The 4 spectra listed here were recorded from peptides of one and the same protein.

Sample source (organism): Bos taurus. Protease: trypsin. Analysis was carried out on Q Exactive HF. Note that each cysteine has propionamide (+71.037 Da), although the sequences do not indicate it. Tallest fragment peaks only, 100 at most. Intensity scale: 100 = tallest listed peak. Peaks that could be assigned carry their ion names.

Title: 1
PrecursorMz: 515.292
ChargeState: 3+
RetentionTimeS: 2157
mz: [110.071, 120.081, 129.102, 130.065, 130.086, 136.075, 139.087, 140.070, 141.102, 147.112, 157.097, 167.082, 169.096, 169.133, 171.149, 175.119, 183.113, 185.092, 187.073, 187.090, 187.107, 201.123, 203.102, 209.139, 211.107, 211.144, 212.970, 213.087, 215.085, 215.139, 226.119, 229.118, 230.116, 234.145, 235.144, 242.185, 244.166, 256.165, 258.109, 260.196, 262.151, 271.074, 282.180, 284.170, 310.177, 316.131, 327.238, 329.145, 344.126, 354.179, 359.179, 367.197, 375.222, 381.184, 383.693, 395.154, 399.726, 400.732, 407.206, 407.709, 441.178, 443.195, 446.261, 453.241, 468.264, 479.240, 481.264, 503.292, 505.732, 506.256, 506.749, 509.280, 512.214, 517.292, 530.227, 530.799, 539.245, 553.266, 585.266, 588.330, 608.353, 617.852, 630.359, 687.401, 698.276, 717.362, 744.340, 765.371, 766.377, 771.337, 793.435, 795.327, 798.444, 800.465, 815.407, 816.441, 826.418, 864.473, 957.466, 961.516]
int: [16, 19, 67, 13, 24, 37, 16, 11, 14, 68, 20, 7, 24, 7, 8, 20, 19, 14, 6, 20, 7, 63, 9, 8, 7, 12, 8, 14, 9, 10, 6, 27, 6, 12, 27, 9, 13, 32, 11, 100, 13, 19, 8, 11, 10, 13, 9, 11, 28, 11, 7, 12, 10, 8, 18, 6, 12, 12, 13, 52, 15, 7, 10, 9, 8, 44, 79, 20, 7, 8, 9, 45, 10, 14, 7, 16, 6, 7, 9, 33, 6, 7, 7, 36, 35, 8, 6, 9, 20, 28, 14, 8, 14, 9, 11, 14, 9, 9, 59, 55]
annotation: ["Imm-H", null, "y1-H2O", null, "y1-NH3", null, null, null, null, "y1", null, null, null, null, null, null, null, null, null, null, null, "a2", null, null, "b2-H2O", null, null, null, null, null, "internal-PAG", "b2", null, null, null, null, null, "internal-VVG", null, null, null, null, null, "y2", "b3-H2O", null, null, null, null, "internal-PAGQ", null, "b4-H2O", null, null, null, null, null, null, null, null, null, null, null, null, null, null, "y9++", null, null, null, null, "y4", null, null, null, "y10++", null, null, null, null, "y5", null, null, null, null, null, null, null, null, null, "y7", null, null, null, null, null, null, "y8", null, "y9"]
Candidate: EVVGVVPAGQVPQHK
Probability correct: 99%

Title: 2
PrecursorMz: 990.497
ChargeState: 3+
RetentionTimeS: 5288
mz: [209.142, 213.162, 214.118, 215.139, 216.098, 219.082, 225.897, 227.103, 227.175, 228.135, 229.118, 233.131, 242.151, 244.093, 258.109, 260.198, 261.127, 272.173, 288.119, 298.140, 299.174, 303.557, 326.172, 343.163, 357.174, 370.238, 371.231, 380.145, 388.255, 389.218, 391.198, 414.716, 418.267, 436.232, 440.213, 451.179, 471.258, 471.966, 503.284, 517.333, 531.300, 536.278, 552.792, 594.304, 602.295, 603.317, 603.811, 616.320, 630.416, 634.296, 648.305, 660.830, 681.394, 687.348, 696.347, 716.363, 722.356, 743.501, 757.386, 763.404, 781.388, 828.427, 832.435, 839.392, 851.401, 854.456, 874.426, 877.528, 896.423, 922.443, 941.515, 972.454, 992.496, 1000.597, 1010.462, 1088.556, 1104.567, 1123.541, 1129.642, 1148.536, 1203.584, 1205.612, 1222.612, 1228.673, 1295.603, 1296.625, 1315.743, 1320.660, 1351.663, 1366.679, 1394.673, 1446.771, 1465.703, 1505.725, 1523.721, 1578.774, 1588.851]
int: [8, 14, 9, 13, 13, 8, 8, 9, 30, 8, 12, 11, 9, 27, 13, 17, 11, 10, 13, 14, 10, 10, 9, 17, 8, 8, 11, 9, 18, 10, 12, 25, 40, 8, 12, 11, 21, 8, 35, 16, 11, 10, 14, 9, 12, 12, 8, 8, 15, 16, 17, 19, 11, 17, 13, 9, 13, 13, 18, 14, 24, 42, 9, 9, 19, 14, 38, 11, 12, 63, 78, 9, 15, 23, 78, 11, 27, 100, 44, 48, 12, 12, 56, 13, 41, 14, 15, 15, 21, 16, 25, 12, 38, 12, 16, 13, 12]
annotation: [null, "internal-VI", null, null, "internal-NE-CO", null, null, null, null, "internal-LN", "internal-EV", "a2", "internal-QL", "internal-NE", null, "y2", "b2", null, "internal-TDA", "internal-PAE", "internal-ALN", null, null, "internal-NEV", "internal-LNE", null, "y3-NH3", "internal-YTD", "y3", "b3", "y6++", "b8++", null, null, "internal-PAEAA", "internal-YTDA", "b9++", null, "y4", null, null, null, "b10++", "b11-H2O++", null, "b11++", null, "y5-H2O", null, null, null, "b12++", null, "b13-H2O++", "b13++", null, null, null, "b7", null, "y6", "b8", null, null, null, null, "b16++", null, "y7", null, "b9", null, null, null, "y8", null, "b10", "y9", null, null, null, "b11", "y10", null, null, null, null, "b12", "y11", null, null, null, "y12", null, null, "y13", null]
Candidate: M(ox)LKPAEAALYTDALNEVINDFMDQLK
Probability correct: 99%

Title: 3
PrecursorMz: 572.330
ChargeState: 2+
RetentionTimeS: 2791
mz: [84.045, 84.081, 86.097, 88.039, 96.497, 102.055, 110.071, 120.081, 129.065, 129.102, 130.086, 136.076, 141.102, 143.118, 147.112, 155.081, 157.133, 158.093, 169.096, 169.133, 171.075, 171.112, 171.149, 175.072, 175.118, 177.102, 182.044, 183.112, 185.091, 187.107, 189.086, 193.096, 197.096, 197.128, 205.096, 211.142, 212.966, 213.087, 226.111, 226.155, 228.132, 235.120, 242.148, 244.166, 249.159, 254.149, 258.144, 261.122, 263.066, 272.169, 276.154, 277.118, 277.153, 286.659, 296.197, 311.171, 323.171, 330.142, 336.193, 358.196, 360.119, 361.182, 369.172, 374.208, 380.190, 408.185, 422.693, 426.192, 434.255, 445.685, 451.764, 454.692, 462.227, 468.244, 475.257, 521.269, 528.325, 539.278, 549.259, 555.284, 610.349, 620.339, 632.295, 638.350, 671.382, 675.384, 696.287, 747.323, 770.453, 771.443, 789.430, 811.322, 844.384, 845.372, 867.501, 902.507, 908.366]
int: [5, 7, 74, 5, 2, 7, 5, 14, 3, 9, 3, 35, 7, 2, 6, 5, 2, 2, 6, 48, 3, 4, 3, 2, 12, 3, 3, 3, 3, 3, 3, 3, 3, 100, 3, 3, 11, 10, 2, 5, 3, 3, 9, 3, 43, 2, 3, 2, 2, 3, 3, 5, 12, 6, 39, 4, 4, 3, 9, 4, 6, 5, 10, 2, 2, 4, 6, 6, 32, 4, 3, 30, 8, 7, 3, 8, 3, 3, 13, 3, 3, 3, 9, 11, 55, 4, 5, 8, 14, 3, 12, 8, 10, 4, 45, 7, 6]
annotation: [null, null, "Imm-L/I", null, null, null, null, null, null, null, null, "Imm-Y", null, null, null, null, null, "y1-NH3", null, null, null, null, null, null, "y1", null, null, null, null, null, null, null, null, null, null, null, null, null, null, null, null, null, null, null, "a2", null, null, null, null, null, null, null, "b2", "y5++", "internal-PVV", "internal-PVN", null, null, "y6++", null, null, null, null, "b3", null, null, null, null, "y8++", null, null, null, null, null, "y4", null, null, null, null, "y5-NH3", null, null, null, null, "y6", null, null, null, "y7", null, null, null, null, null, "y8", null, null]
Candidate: LYPVVPVNSR
Probability correct: 99%

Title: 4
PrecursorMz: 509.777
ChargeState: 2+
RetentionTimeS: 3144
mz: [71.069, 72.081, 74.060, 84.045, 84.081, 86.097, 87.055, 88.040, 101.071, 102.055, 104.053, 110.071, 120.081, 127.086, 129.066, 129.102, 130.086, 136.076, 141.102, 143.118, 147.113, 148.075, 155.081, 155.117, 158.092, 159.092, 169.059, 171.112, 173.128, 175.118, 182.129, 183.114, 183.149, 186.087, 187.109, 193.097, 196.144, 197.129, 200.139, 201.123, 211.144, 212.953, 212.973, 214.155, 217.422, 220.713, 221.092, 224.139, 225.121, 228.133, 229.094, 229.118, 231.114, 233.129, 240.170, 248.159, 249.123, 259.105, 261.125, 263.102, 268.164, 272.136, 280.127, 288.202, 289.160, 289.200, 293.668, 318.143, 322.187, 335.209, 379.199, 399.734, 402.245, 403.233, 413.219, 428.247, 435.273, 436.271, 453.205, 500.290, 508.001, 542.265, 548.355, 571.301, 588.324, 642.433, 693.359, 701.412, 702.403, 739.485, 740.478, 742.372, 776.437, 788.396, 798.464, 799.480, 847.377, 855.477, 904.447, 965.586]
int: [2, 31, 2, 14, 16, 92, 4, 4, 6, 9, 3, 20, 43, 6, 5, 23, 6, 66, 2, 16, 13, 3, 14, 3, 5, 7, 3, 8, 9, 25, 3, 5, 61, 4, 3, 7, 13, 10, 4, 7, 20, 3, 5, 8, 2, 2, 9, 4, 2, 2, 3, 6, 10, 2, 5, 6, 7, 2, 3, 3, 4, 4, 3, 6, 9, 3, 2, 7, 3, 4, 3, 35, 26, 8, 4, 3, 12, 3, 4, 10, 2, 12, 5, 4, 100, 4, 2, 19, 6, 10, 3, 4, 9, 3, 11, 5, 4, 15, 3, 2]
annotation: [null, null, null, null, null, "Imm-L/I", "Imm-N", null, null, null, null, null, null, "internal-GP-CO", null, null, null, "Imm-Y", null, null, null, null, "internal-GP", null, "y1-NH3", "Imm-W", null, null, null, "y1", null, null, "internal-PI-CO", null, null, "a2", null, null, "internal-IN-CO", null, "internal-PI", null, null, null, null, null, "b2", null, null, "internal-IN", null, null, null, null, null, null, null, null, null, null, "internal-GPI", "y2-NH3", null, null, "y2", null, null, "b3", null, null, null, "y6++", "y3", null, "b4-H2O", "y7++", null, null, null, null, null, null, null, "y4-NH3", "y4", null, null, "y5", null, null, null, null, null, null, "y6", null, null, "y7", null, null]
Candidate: YGPIWINR
Probability correct: 99%

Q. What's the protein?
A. Cytochrome P450 family 27 subfamily A member 1 (CYP27A1, F6QQE8).

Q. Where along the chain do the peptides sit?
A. YGPIWINR (97-104), MLKPAEAALYTDALNEVINDFMDQLK (170-195), EVVGVVPAGQVPQHK (369-383), LYPVVPVNSR (401-410).

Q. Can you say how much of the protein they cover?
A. Out of 537 residues, 59; that is 11%.